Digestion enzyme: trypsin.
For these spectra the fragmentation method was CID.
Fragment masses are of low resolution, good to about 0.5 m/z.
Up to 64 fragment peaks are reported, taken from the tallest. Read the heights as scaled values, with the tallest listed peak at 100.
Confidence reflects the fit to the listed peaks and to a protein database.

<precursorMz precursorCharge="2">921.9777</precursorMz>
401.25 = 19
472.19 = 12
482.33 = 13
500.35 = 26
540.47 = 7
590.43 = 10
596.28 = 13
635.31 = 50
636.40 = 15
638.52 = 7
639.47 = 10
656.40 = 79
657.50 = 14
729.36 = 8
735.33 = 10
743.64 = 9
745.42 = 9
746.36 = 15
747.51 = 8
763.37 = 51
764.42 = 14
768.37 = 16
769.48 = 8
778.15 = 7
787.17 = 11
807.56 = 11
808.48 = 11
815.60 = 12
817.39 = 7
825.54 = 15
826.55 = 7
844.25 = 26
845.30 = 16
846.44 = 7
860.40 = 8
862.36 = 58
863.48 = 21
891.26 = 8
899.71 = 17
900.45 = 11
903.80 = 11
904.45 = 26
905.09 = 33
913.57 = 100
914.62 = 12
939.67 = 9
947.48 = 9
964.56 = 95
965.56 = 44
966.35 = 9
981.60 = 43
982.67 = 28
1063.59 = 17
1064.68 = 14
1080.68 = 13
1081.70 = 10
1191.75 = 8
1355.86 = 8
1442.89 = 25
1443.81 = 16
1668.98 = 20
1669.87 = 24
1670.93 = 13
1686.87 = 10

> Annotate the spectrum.
y3 +PER at 401.25; y5 +VR at 656.40; y8 +PVE at 981.60; y9 +V at 1080.68; y12²⁺ +NYQ at 743.64; y13²⁺ +S at 787.17; y14²⁺ +G at 815.60; y15 +G at 1686.87; y15²⁺ at 844.25; b5 at 472.19; b6 +Y at 635.31; b7 +Q at 763.37; b8 +V at 862.36; b13 at 1442.89; y4-NH3 at 540.47; y5-H2O at 638.52; y5-NH3 at 639.47; y6-NH3 at 768.37; y8-NH3 at 964.56; y8-H2O²⁺ at 482.33; y9-NH3 at 1063.59; y10-NH3 at 1191.75; y13-H2O²⁺ at 778.15; y15-NH3 at 1669.87; b7-H2O at 745.42; b7-NH3 at 746.36; a7 at 735.33; b6 isotope at 636.40; y5 isotope at 657.50; b7-NH3 isotope at 747.51; b7 isotope at 764.42; y6-NH3 isotope at 769.48; b8 isotope at 863.48; y8-NH3 isotope at 965.56; y8 isotope at 982.67; y9-NH3 isotope at 1064.68; y9 isotope at 1081.70; b13 isotope at 1443.81; y15-NH3 isotope at 1670.93

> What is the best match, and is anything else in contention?
(cam)-VGGSNYQVPVEVRPER
Chance of being right: 0.85
Alternatives: none of these 0.15